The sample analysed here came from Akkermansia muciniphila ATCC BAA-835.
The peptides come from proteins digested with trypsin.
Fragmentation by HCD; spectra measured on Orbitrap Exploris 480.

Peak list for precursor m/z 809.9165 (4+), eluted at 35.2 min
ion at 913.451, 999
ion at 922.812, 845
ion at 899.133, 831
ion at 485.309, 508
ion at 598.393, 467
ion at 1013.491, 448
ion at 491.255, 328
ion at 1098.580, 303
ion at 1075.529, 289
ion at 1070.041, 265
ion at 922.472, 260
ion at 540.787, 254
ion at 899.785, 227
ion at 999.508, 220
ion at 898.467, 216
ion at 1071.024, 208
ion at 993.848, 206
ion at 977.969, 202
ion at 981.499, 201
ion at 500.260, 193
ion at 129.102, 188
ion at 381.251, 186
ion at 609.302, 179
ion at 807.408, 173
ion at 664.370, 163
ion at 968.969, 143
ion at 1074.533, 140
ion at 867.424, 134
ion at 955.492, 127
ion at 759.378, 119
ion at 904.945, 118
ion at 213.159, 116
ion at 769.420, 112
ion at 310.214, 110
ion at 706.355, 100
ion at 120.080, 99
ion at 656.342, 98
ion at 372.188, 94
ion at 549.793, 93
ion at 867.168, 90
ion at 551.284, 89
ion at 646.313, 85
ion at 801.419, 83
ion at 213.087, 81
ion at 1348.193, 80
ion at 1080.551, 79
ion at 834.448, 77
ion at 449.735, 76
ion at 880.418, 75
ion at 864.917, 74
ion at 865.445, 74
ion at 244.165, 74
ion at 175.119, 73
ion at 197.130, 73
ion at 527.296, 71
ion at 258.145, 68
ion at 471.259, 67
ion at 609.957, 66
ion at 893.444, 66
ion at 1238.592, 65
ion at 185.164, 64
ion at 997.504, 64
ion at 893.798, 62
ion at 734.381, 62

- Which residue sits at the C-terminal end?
  That is arginine (R).

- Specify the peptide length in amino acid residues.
  Its length is 27 residues.

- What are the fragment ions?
  175.119 y1, 706.355 y6, 834.448 y7, 807.408 y13++, 864.917 y14++, 913.451 y15++, 609.302 y15+++, 977.969 y16++, 1013.491 y17++, 1070.041 y18++, 527.296 b4, 656.342 b5, 769.420 b6, 898.467 b7, 449.735 b7++, 999.508 b8, 500.260 b8++, 1098.580 b9, 549.793 b9++, 904.945 y15-NH3++, 968.969 y16-H2O++, 981.499 b8-H2O, 491.255 b8-H2O++, 540.787 b9-H2O++, 185.164 internal VI-CO, 213.087 internal PD, 213.159 internal VI, 372.188 internal DQK, 120.080 immonium F

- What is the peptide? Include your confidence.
  #1 QRLEELETVIAEPDFFNDQKKASEIMR, 99%

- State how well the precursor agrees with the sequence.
  The calculated m/z is 809.9119, so the error is +5.7 ppm.